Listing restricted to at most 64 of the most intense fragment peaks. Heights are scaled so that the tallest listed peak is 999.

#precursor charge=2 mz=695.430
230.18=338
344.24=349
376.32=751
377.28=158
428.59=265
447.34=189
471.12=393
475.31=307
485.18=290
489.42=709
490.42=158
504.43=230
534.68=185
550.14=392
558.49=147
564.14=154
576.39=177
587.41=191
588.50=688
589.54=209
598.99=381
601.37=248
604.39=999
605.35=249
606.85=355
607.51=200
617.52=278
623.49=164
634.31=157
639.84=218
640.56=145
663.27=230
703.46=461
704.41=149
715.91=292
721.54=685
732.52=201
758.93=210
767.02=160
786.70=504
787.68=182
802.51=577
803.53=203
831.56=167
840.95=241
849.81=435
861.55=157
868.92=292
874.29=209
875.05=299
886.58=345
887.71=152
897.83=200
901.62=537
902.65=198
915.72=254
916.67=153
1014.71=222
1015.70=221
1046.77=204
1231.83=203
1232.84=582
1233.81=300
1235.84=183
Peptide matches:
1) [TMT6plex]-NMEVVVLK[TMT6plex]: 99%
Chemical formula: C57[13C]8H114N12[15N]2O16S | Theoretical neutral mass: 1388.8467 Da | Backbone bonds with an ion: 7 of 7 | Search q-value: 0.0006 | Observed mass: 1388.845 Da
Interpreted peaks: 344.24 = b1; 376.32 = y1; 377.28 = y1+i; 447.34 = a2; 475.31 = b2; 489.42 = y2; 490.42 = y2+i; 576.39 = a3; 587.41 = b3-NH3; 588.50 = y3; 589.54 = y3+i; 604.39 = b3; 605.35 = b3+i; 703.46 = b4; 704.41 = b4+i; 786.70 = y5; 787.68 = y5+i; 802.51 = b5; 803.53 = b5+i; 901.62 = b6; 902.65 = b6+i; 915.72 = y6; 916.67 = y6+i; 1014.71 = b7; 1046.77 = y7

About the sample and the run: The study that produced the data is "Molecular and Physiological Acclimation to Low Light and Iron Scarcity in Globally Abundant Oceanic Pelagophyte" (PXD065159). Material from Pelagomonas calceolata was analysed. Sample conditions: strain: CCMP1756; material: cells; medium: Aquil synthetic seawater; mixed conditions: iron replete, deplete and resupply at high and low light, day and night, plus pooled reference; fraction: 4. Peptides were produced with trypsin as the protease. Which instrument and fragmentation? LTQ Orbitrap Velos and CID. Fragments were measured at unit resolution, so match them within 0.5 m/z.